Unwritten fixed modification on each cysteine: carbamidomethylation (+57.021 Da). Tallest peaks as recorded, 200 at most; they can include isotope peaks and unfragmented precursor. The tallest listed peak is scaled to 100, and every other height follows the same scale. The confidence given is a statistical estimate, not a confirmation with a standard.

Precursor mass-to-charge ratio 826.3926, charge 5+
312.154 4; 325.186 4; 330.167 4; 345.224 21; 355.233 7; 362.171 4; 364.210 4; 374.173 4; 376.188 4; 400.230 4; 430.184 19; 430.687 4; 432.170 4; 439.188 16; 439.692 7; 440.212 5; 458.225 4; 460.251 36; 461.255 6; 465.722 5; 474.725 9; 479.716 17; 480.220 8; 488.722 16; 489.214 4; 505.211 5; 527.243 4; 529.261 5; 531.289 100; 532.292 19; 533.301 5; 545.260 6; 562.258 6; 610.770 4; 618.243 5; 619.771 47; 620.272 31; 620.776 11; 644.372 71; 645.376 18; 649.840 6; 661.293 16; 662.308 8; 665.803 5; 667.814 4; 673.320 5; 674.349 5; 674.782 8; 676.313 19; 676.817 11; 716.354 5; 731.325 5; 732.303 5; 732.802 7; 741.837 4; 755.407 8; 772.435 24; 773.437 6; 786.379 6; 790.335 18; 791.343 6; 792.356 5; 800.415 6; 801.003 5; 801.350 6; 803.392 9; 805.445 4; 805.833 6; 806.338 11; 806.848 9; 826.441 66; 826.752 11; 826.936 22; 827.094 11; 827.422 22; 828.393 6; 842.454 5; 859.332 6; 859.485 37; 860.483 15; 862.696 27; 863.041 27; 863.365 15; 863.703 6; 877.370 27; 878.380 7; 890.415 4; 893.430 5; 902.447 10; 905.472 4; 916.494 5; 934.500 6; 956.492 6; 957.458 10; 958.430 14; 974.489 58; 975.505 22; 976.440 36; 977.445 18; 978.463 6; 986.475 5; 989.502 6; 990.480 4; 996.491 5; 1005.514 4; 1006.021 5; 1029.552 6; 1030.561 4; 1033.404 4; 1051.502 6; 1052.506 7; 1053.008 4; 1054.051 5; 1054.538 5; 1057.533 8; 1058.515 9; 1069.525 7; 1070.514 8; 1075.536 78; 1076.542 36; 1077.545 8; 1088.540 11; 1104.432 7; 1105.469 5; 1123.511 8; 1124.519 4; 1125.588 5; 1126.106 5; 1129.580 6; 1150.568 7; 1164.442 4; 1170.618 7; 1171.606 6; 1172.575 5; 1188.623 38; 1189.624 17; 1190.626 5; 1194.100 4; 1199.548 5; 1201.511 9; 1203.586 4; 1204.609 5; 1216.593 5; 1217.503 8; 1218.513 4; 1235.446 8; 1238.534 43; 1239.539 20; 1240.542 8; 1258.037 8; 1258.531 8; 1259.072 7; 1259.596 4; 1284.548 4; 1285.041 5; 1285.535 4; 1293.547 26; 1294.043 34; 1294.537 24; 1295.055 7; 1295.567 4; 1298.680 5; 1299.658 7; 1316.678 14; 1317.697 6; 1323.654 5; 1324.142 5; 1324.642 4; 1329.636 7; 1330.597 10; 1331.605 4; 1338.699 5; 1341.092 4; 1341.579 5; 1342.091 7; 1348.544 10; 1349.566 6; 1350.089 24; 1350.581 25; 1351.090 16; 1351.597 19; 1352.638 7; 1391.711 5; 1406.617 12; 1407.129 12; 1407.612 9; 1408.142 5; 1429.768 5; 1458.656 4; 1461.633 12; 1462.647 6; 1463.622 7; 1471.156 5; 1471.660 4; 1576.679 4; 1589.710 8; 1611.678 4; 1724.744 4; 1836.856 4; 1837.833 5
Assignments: 312.154 internal LTD-H2O, 330.167 internal LTD, 345.224 y3, 355.233 internal LLQ, 362.171 internal VFD, 374.173 internal IME, 376.188 internal FDI, 430.184 b8-H2O++, 430.687 b8-H2O++ isotope, 432.170 internal TDSQ, 439.188 b8++, 439.692 b8++ isotope, 458.225 internal QLTD, 460.251 y4, 461.255 y4 isotope, 479.716 b9-H2O++, 480.220 b9-H2O++ isotope, 488.722 b9++, 505.211 b4, 529.261 y10-H2O++, 531.289 y5, 532.292 y5 isotope, 533.301 y5 2nd isotope, 562.258 b10++, 610.770 b11-H2O++, 619.771 b11++, 620.272 b11++ isotope, 620.776 b11++ 2nd isotope, 644.372 y6, 645.376 y6 isotope, 649.840 y12-H2O++, 661.293 b6, 676.313 b12++, 676.817 b12++ isotope, 741.837 b13++, 755.407 y7-NH3, 772.435 y7, 773.437 y7 isotope, 790.335 b7, 791.343 b7 isotope, 792.356 b7 2nd isotope, 801.003 b20+++, 801.350 b20+++ isotope, 862.696 b22+++, 863.041 b22+++ isotope, 863.365 b15-NH3++, 877.370 b8, 878.380 b8 isotope, 957.458 y9-NH3, 958.430 b9-H2O, 974.489 y9, 975.505 y9 isotope, 976.440 b9, 977.445 b9 isotope, 978.463 b9 2nd isotope, 1051.502 y27+++, 1057.533 y10-H2O, 1058.515 y10-NH3, 1075.536 y10, 1076.542 y10 isotope, 1077.545 y10 2nd isotope, 1123.511 b10, 1124.519 b10 isotope, 1170.618 y11-H2O, 1171.606 y11-NH3, 1188.623 y11, 1189.624 y11 isotope, 1190.626 y11 2nd isotope, 1238.534 b11, 1239.539 b11 isotope, 1240.542 b11 2nd isotope, 1258.037 b21++, 1258.531 b21++ isotope, 1284.548 b22-H2O++, 1285.041 b22-H2O++ isotope, 1285.535 b22-H2O++ 2nd isotope, 1293.547 b22++, 1294.043 b22++ isotope, 1294.537 b22++ 2nd isotope, 1295.055 b22++ 3rd isotope, 1298.680 y12-H2O, 1299.658 y12-NH3, 1316.678 y12, 1317.697 y12 isotope, 1341.092 b23-H2O++, 1341.579 b23-H2O++ isotope, 1342.091 b23-H2O++ 2nd isotope, 1350.089 b23++, 1350.581 b23++ isotope, 1351.090 b23++ 2nd isotope, 1351.597 b23++ 3rd isotope, 1406.617 b24++, 1407.129 b24++ isotope, 1407.612 b24++ 2nd isotope, 1429.768 y13, 1724.744 b15-H2O
Candidate sequences:
* CTDKGVESVFDIMEMEDEERNALLQLTDSQIADVAR 0.99
Mods: only the fixed ones
Error: +3.2 ppm
Bond coverage: 22 of 35
From protein: U5 small nuclear ribonucleoprotein 200 kDa helicase (Snrnp200, Q6P4T2)
Organism: Mus musculus
Neutral mass: 4126.927 Da

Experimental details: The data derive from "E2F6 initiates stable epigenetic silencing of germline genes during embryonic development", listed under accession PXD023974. Species: Mus musculus. These spectra were measured on Q Exactive Plus.